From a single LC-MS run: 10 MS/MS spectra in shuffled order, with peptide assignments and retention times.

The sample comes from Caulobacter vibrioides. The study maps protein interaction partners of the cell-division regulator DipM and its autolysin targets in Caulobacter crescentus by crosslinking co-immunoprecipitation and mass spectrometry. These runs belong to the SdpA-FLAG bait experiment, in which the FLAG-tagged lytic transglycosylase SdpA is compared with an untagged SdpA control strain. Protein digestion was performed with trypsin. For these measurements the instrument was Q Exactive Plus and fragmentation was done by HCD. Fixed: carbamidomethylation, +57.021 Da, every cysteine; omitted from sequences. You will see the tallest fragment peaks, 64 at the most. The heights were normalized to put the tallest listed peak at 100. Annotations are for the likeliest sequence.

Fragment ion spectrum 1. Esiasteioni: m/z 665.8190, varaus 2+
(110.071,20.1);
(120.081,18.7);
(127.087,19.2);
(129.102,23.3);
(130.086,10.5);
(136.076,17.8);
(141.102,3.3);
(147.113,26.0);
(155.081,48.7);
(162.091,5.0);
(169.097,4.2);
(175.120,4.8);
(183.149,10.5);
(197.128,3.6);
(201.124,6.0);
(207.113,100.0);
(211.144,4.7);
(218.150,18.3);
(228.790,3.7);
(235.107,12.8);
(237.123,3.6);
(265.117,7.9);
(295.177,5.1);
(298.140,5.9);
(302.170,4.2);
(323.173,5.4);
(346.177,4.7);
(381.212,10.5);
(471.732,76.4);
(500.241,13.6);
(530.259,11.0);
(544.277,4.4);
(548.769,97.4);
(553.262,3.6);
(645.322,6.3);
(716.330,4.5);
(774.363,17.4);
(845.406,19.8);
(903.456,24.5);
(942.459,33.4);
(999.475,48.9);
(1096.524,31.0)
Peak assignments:
207.11,a2+
548.77,y10++
471.73,y8++
999.48,y9+
155.08,internal-PG
942.46,y8+
1096.52,y10+
147.11,y1+
129.10,y1-H2O+
845.41,y7+
127.09,internal-PG-CO
120.08,immonium F
218.15,y2+
136.08,immonium Y
774.36,y6+
500.24,y9++
235.11,b2+
381.21,y3+
130.09,y1-NH3+
265.12,internal-TY
645.32,y5+
201.12,y2-NH3+
298.14,internal-PAE
323.17,internal-PGPA
544.28,y4+
169.10,internal-PA
553.26,internal-PGPAET
237.12,internal-TY-CO
141.10,internal-PA-CO
Likeliest peptide: SFPGPAETYYAK
Confidence: 99%
RT: 31.6 min

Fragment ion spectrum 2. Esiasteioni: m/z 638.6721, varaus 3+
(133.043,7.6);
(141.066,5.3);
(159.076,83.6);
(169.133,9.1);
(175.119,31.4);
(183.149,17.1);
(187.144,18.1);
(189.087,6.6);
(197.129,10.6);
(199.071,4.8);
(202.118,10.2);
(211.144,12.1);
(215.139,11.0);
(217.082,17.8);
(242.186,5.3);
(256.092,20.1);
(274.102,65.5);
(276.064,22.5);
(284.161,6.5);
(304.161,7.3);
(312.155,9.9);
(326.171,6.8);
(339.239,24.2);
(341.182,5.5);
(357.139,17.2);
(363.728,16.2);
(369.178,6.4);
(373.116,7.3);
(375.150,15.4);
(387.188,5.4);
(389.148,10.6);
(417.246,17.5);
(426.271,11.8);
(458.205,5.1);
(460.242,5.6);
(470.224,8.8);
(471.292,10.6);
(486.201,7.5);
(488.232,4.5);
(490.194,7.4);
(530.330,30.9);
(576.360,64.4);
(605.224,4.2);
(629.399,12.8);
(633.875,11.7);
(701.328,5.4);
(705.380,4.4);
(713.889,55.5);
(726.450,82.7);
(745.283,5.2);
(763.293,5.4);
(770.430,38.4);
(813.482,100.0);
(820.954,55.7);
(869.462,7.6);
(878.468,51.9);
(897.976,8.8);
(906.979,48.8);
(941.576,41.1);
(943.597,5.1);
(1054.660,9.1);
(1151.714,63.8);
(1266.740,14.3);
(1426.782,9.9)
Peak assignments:
813.48,y7+
159.08,b2+
726.45,y6+
274.10,b3+
576.36,y10++
1151.71,y10+
820.95,y14++
713.89,y12++
878.47,y15++
906.98,y16++
941.58,y8+
770.43,y13++
175.12,y1+
530.33,y4+
339.24,internal-PLK
276.06,internal-CD
256.09,b3-H2O+
187.14,internal-TL-CO
217.08,internal-DT
417.25,y3+
357.14,b4-H2O+
183.15,internal-PL-CO
363.73,y6++
375.15,b4+
1266.74,y11+
629.40,y5+
211.14,internal-PL
426.27,internal-PLKS
633.88,y11++
215.14,internal-TL
471.29,y8++
389.15,internal-LCD
197.13,internal-PV
1426.78,y12+
1054.66,y9+
169.13,internal-PV-CO
470.22,b5-H2O+
897.98,y16-H2O++
133.04,immonium C(cam)
869.46,y15-H2O++
486.20,internal-LCDP
490.19,internal-DTLC
373.12,internal-CDP
304.16,y2+
326.17,internal-DPL
189.09,internal-DT-CO
284.16,internal-SPV
460.24,a5+
387.19,internal-GDTL
763.29,b7+
242.19,internal-LK
141.07,b2-H2O+
745.28,b7-H2O+
199.07,internal-DT-H2O
488.23,b5+
705.38,y12-NH3++
Likeliest peptide: TGDTLCDPLKSPVILER
Confidence: 99%
RT: 45.8 min

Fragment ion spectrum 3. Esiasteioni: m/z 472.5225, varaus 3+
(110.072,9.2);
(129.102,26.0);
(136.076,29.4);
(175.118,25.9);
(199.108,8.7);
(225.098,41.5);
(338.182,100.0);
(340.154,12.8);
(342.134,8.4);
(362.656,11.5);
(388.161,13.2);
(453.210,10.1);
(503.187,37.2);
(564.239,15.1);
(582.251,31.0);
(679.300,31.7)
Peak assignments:
338.18,y2+
225.10,b2+
503.19,b4+
679.30,y5+
582.25,y4+
136.08,immonium Y
175.12,y1+
564.24,y4-H2O+
388.16,b3+
340.15,y5++
453.21,y3+
110.07,immonium H
Likeliest peptide: SHYDM[+15.9949]SPEDYR
Confidence: 99%
RT: 13.5 min

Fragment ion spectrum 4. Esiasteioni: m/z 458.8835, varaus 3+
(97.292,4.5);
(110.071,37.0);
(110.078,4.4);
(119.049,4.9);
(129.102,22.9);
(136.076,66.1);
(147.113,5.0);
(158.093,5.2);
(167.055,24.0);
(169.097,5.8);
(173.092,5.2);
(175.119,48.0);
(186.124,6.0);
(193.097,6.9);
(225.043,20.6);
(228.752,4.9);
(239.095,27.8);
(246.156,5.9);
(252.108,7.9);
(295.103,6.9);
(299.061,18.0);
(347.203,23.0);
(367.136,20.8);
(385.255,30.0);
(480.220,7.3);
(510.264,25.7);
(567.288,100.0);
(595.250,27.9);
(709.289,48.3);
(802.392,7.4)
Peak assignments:
567.29,y5+
136.08,immonium Y
709.29,b6+
175.12,y1+
110.07,immonium H
595.25,b5+
510.26,y4+
347.20,y3+
367.14,b3+
252.11,b2+
480.22,b4+
246.16,y2+
158.09,y1-NH3+
173.09,internal-TA
Likeliest peptide: HNDLDNVGYTAR
Confidence: 99%
RT: 17.8 min

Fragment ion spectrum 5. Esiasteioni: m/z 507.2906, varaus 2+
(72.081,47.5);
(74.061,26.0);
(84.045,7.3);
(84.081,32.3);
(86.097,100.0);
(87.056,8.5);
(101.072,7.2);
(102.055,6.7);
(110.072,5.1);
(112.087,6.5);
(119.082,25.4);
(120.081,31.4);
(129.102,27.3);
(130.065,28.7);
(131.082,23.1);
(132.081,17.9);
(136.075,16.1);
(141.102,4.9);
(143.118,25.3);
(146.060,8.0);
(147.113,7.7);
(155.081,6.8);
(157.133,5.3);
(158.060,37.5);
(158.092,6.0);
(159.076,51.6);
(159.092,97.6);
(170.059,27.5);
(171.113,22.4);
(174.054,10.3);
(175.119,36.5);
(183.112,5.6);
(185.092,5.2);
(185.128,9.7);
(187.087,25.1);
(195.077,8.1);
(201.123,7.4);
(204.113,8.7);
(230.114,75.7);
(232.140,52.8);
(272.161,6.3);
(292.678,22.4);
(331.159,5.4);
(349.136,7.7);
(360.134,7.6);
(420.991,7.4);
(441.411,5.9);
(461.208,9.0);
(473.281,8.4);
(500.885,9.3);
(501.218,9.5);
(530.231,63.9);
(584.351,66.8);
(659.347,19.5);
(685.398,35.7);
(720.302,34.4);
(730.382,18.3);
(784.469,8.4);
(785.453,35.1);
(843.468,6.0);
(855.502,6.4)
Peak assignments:
86.10,immonium L/I
230.11,b3+
584.35,y6+
159.08,b2+
72.08,immonium V
175.12,y1+
685.40,y7+
74.06,immonium T
131.08,a2+
292.68,y6++
784.47,y8+
112.09,immonium R-NH3
855.50,y9+
272.16,internal-AVT
158.09,y1-NH3+
Likeliest peptide: SAAVTPGALAR
Confidence: 99%
RT: 21.6 min

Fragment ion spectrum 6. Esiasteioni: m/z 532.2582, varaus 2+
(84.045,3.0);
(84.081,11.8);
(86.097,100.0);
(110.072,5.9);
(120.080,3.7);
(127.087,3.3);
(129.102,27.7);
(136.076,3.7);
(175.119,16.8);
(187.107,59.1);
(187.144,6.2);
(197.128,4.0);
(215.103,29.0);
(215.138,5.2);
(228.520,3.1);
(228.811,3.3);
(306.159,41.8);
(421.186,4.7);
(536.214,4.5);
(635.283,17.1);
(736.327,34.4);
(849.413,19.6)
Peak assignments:
86.10,immonium L/I
187.11,a2+
306.16,y2+
736.33,y6+
215.10,b2+
849.41,y7+
635.28,y5+
175.12,y1+
187.14,internal-IT-CO
215.14,internal-IT
421.19,y3+
536.21,y4+
197.13,internal-IT-H2O
Likeliest peptide: DVITVDDMR
Confidence: 99%
RT: 31.0 min

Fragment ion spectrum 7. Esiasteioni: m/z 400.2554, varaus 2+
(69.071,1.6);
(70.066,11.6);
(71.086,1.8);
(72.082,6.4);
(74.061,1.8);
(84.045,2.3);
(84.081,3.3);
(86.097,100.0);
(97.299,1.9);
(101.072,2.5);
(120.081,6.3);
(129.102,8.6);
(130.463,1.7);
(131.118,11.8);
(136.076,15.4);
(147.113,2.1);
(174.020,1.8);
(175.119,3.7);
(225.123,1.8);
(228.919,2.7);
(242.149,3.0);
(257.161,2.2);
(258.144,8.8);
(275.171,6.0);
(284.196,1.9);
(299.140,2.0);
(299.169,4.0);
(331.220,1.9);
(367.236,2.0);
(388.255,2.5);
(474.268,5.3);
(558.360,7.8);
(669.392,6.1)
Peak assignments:
86.10,immonium L/I
258.14,y2-NH3+
129.10,y1-H2O+
558.36,y5+
669.39,y6-NH3+
275.17,y2+
299.17,b3+
84.08,immonium K-NH3
242.15,b2+
101.07,immonium Q
388.26,y3+
84.05,immonium Q-NH3
257.16,y2-H2O+
147.11,y1+
284.20,internal-GLI
225.12,b2-NH3+
Likeliest peptide: IQGLIQK
Confidence: 99%
RT: 20.3 min

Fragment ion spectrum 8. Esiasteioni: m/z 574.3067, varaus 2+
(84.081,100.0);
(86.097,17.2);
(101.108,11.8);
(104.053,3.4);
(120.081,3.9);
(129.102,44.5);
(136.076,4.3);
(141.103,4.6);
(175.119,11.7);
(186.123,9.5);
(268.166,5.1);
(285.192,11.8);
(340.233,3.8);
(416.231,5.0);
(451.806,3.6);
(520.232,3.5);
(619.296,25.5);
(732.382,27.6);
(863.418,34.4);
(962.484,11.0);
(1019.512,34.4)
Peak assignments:
84.08,immonium K-NH3
863.42,y7+
1019.51,y9+
732.38,y6+
619.30,y5+
86.10,immonium L/I
101.11,a1+
285.19,b3+
175.12,y1+
962.48,y8+
186.12,b2+
268.17,b3-NH3+
416.23,b4+
520.23,y4+
104.05,immonium M
Likeliest peptide: KGVMIVNCAR
Confidence: 99%
RT: 18.1 min

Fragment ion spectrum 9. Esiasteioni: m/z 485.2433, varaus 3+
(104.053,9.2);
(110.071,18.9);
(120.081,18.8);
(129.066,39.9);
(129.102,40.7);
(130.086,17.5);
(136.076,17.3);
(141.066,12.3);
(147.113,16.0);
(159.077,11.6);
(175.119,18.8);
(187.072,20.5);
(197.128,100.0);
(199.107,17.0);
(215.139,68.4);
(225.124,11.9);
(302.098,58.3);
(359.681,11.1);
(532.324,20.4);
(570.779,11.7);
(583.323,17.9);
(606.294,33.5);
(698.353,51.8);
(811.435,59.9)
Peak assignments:
215.14,a2+
811.44,y7+
302.10,internal-ADD
698.35,y6+
129.10,y1-H2O+
606.29,y11++
187.07,internal-AD
110.07,immonium H
583.32,y5+
130.09,y1-NH3+
147.11,y1+
225.12,b2-H2O+
570.78,y10++
159.08,internal-AD-CO
Likeliest peptide: EIADDVIDHEGLK
Confidence: 99%
RT: 31.0 min

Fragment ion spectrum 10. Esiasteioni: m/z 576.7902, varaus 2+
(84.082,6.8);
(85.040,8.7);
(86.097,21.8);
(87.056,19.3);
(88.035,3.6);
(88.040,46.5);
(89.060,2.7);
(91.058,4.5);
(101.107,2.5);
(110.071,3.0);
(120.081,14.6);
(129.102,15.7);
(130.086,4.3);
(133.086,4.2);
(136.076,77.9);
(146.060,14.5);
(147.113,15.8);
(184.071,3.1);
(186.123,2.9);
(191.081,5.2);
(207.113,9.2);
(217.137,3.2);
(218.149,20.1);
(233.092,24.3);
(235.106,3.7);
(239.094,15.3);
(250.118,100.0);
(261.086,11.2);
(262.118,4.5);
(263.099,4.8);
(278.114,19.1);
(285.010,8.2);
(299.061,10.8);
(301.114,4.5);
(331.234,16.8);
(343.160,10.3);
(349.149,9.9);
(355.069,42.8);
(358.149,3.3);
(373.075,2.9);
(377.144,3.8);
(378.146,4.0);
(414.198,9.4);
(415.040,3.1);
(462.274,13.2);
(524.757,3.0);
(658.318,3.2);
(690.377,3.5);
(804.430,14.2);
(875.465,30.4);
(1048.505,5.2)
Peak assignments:
250.12,a2+
136.08,immonium Y
88.04,immonium D
875.47,y8+
86.10,immonium L/I
218.15,y2+
87.06,a1+
278.11,b2+
331.23,y3+
147.11,y1+
129.10,y1-H2O+
804.43,y7+
462.27,y4+
261.09,b2-NH3+
343.16,internal-NDI
349.15,b3+
414.20,internal-ANDI
207.11,internal-YA-CO
84.08,immonium K-NH3
301.11,internal-AND
130.09,y1-NH3+
235.11,internal-YA
690.38,y6+
101.11,immonium K
Likeliest peptide: NYANDIMLAK
Confidence: 99%
RT: 33.7 min